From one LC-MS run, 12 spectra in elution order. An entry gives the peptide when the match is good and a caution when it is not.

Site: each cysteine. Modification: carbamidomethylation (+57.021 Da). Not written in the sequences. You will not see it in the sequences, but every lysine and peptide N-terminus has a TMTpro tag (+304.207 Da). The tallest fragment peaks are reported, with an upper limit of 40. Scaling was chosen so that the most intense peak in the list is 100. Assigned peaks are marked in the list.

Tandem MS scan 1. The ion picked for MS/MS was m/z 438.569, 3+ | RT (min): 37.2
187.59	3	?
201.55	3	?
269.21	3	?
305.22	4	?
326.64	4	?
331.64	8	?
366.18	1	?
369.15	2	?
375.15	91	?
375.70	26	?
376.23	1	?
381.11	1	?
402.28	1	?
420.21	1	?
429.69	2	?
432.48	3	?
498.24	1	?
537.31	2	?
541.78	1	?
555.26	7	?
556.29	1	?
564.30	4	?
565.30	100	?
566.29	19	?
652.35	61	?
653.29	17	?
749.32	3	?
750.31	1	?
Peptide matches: unassigned
Precursor neutral mass: 1312.685 Da

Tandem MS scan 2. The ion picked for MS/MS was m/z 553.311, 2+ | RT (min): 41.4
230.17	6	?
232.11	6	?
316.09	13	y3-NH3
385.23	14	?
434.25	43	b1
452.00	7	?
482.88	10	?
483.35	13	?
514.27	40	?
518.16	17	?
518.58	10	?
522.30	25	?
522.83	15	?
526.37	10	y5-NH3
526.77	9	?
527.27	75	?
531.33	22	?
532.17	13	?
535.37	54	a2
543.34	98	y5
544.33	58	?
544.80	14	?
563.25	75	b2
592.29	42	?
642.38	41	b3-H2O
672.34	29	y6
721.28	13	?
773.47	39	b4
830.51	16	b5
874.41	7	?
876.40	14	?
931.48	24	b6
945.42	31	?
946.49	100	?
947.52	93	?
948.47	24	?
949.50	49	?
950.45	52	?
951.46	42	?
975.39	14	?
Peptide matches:
#1 EEPLGTR | good
Bond coverage: 5 of 6
Precursor neutral mass: 1104.607 Da

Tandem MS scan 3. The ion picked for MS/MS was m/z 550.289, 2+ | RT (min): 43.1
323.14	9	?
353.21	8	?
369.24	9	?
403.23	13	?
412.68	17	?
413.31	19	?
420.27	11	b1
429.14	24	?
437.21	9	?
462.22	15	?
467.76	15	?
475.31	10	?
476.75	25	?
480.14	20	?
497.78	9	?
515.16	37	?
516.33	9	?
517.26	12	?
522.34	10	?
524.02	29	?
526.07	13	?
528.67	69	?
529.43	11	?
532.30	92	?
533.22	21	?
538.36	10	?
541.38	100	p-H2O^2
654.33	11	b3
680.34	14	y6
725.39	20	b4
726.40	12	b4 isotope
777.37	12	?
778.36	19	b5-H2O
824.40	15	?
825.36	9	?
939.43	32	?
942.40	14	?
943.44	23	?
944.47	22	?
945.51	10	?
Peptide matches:
#1 DFSAAER | tentative
Precursor neutral mass: 1098.563 Da

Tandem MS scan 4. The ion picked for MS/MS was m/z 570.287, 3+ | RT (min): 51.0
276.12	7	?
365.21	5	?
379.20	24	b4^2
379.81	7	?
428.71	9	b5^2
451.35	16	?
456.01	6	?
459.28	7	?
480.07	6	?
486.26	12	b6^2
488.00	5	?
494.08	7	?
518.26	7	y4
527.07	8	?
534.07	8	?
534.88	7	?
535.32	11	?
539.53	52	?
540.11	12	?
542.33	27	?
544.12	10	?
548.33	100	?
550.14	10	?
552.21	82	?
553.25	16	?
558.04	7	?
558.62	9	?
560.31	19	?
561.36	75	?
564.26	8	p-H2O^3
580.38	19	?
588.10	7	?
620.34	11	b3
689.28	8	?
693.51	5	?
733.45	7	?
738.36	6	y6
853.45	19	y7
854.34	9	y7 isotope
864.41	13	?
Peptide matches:
#1 EADHVDGYTLER | fair
Precursor neutral mass: 1707.839 Da

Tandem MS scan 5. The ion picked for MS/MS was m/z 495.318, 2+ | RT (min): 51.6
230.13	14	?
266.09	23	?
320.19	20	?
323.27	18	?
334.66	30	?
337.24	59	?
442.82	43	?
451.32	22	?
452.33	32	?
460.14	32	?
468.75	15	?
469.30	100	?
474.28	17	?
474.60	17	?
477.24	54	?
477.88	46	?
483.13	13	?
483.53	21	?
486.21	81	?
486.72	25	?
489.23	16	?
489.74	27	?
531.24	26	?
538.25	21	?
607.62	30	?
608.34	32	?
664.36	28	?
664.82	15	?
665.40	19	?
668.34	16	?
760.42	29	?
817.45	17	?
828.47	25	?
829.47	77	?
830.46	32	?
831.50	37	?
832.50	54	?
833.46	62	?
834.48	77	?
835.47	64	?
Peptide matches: unassigned
Precursor neutral mass: 988.621 Da

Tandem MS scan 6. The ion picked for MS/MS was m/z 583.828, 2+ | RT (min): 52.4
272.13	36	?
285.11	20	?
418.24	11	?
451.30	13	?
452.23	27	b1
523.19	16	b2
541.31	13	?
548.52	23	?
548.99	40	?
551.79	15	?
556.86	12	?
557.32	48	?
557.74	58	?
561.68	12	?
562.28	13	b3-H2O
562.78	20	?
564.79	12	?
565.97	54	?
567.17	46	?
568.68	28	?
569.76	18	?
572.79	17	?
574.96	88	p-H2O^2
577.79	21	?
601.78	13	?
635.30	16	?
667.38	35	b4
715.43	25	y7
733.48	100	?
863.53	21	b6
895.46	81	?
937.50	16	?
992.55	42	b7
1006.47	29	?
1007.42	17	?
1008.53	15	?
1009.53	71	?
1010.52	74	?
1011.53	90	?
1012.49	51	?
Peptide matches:
#1 FAGSPVER | fair
Precursor neutral mass: 1165.641 Da

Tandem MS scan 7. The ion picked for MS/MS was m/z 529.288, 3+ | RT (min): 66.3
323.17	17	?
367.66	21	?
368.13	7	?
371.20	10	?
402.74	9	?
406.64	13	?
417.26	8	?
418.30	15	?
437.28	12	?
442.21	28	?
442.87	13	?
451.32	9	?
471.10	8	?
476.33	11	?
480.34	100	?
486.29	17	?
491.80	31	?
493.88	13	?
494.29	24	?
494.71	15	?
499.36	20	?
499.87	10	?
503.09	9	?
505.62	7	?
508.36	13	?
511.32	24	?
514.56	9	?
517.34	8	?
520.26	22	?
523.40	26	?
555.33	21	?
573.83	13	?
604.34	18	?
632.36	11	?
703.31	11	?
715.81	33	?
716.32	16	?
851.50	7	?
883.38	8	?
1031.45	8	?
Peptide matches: no reliable match
Precursor neutral mass: 1584.842 Da

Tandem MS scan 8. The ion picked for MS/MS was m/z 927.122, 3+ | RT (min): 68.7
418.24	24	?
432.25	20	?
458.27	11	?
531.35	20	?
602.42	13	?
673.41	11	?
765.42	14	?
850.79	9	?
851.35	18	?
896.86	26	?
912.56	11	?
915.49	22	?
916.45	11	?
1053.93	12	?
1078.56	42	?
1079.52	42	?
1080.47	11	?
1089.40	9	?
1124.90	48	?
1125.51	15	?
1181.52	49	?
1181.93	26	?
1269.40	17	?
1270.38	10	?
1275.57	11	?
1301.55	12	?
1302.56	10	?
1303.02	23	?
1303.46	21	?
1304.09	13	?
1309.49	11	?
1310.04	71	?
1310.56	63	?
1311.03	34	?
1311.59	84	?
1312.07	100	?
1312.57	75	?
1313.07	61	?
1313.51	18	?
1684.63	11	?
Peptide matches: unidentified
Precursor neutral mass: 2778.344 Da

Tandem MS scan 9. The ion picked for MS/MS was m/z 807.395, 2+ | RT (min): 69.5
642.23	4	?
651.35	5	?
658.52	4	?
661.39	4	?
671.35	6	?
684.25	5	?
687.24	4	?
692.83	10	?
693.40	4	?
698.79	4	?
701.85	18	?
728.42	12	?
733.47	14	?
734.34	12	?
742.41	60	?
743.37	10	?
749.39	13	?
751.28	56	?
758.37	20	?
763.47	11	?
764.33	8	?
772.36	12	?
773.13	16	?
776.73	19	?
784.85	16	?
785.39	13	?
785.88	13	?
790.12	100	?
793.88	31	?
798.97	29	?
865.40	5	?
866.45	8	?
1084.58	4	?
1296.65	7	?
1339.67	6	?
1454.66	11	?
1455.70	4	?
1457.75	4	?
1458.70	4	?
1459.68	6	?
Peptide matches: none found
Precursor neutral mass: 1612.775 Da

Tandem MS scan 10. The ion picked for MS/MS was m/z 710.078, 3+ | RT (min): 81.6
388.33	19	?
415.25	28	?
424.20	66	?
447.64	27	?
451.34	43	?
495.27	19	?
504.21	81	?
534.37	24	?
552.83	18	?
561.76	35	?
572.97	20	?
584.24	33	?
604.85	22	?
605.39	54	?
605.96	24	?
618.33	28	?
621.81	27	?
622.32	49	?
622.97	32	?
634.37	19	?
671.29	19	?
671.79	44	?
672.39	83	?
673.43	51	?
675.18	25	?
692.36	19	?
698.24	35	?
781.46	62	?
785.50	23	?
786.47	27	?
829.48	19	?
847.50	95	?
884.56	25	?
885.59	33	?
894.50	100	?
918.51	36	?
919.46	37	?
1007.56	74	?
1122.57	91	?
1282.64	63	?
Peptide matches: none found
Precursor neutral mass: 2127.212 Da

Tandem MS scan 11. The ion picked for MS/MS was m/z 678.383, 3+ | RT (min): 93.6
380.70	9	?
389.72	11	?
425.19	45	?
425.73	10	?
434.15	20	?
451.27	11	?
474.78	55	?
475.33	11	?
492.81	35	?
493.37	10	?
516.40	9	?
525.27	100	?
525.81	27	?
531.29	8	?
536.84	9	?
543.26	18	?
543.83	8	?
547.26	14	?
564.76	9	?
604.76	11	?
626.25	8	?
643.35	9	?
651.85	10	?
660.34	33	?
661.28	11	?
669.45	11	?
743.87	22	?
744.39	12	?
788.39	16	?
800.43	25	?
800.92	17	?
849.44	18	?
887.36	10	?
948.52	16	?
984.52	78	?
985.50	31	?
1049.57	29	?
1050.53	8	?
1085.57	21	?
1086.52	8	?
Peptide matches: unknown
Precursor neutral mass: 2032.127 Da

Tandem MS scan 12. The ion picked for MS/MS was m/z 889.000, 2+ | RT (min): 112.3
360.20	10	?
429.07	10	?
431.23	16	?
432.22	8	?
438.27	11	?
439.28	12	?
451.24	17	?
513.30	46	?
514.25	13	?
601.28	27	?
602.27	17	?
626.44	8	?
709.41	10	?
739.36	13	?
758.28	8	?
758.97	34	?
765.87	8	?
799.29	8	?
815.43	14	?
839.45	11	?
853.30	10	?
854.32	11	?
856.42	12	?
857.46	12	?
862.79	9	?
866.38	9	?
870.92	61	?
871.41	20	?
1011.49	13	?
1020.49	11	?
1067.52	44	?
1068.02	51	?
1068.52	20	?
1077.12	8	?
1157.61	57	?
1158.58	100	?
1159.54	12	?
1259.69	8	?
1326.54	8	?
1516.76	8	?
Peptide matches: unidentified
Precursor neutral mass: 1775.985 Da

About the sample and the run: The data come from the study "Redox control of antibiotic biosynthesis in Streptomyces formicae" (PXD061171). The material is from Streptomyces formicae. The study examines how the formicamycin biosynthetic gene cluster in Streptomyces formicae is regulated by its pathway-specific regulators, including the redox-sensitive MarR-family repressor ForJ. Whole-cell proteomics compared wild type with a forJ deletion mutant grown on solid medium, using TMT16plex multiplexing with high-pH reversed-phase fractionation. The protease used was trypsin. Fragmentation was carried out by CID, with Orbitrap Eclipse as the instrument. Fragment masses are of low resolution, good to about 0.5 m/z.